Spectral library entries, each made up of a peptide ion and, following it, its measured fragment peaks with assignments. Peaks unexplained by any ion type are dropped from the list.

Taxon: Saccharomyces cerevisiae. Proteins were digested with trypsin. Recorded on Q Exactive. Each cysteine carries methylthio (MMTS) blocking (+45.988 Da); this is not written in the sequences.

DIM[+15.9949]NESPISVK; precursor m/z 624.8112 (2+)
88.04 8 (a1)
102.06 7 (immonium E)
129.10 59 (y1-H2O)
130.09 23 (y1-NH3)
147.11 44 (y1)
159.11 9 (int. SV-CO)
187.11 12 (int. SV)
201.12 100 (a2)
229.12 26 (b2)
233.13 11 (int. IM[+15.9949]-CO)
246.18 9 (y2)
261.13 9 (int. IM[+15.9949])
262.09 14 (int. M[+15.9949]N)
312.15 9 (b3-CH4SO)
333.21 28 (y3)
376.15 12 (b3)
543.35 30 (y5)
630.38 43 (y6)
759.42 23 (y7)
873.46 38 (y8)
Estimated confidence: 99%

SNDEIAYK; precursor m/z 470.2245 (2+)
84.04 17 (immonium E-H2O)
84.08 56 (immonium K-NH3)
86.10 100 (immonium L/I)
87.06 15 (immonium N)
88.04 8 (immonium D)
102.06 23 (immonium E)
129.10 75 (y1-H2O)
130.09 43 (y1-NH3)
136.08 61 (immonium Y)
147.11 97 (y1)
174.09 14 (a2)
185.06 35 (b2-NH3)
185.13 8 (int. IA)
202.08 52 (b2)
217.08 6 (int. DE-CO)
230.08 9 (int. ND)
245.08 20 (int. DE)
292.16 14 (y2-H2O)
300.08 25 (b3-NH3)
310.18 79 (y2)
317.11 14 (b3)
358.16 23 (int. DEI)
381.21 88 (y3)
429.13 21 (b4-NH3)
429.19 22 (int. DEIA)
494.30 60 (y4)
605.32 10 (y5-H2O)
623.34 23 (y5)
738.36 48 (y6)
835.38 12 (y7-NH3)
852.40 8 (y7)
Estimated confidence: 99%

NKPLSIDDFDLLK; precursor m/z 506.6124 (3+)
120.08 100 (immonium F)
129.10 54 (y1-H2O)
130.09 14 (y1-NH3)
147.11 35 (y1)
173.13 15 (int. LS-CO)
183.15 19 (int. PL-CO)
201.12 20 (int. LS)
203.07 6 (int. DD-CO)
211.14 14 (int. PL)
226.12 20 (b2-NH3)
229.12 19 (int. ID)
231.06 14 (int. DD)
235.11 14 (int. DF-CO)
243.15 15 (b2)
260.20 29 (y2)
263.10 22 (int. DF)
280.16 11 (int. PLS-H2O)
298.18 27 (int. PLS)
373.28 24 (y3)
376.19 14 (int. FDL)
378.13 29 (int. DDF)
426.27 7 (int. KPLS)
436.26 16 (b4-NH3)
453.28 15 (b4)
488.31 29 (y4)
491.21 12 (int. IDDF)
493.16 39 (int. DDFD)
522.30 25 (b5-H2O)
523.29 31 (b5-NH3)
526.29 9 (int. PLSID)
540.31 60 (b5)
635.37 36 (y5)
750.40 33 (y6)
847.41 9 (y7-H2O)
865.43 86 (y7)
Estimated confidence: 99%